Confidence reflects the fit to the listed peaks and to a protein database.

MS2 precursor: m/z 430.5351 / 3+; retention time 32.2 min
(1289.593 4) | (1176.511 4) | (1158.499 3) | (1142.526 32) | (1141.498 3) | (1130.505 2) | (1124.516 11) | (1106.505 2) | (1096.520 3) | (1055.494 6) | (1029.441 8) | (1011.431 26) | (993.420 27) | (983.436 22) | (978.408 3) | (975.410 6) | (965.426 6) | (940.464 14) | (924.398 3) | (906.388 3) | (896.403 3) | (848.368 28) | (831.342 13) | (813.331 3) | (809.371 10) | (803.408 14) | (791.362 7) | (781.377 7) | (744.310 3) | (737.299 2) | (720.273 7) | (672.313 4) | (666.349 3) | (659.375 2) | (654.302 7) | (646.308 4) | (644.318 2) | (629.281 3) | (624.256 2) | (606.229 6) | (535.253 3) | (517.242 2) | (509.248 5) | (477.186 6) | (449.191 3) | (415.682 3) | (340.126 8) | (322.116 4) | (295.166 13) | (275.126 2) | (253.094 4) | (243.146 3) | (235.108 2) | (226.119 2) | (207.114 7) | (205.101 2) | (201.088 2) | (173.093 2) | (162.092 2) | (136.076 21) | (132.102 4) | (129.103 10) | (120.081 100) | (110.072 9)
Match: FSDHHENKYL, probability 99%
Modifications: none; Precursor error: -0.1 ppm; Bonds covered: 7 of 9; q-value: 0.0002; Organism: Homo sapiens; Neutral mass: 1288.583 Da; Residues whose order the peaks leave open: E6-K8
Peak labels: 132.102 -> y1, 295.166 -> y2, 666.349 -> y5, 803.408 -> y6, 940.464 -> y7, 1055.494 -> y8, 1142.526 -> y9, 235.108 -> b2, 624.256 -> b5, 1158.499 -> b9, 1124.516 -> y9-H2O, 978.408 -> b8-NH3, 207.114 -> a2, 1130.505 -> a9, 1289.593 -> precursor, 243.146 -> int NK, 253.094 -> int DH, 275.126 -> int HH, 322.116 -> int SDH-H2O, 340.126 -> int SDH, 477.186 -> int SDHH, 509.248 -> int HENK, 535.253 -> int ENKY, 110.072 -> immonium H, 120.081 -> immonium F, 136.076 -> immonium Y

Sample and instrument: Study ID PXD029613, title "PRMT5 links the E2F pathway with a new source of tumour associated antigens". The sample originates from Homo sapiens. The sample: strain: HCT116; material: colon cancer cells. Proteolytic digestion was not part of the sample preparation. The instrument in this experiment was Orbitrap Fusion Lumos.